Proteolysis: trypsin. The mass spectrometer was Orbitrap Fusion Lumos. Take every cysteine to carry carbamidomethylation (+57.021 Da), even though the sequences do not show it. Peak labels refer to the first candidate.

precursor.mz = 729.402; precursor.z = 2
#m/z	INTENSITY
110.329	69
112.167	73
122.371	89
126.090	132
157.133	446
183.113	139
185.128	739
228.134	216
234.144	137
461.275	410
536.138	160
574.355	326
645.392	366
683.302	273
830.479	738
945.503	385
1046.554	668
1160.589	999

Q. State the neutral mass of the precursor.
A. Taking the proton mass 1.00728 off the m/z and then multiplying by 2 gives 1456.789 Da.

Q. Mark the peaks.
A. y2+ +SK = 234.144 | y4+ +NL = 461.275 | y5+ +L = 574.355 | y6+ +A = 645.392 | y8+ +GQ = 830.479 | y9+ +D = 945.503 | y10+ +T = 1046.554 | y11+ +N = 1160.589 | b2+ +IA = 185.128 | a2+ = 157.133 | internal-IN = 228.134

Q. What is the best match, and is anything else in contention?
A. IAINTDGQALNLSK
ID confidence: secure
Alternatives: nothing close

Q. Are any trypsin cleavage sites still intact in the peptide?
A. None.

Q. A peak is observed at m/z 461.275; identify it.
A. What appears at m/z 461.275 is y4+, namely the last 4 residues (NLSK), charge 1+.

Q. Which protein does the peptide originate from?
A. Cell division protein FtsZ (ftsZ, P0A031), residues 41 to 54; number of other genes with the same peptide: 1.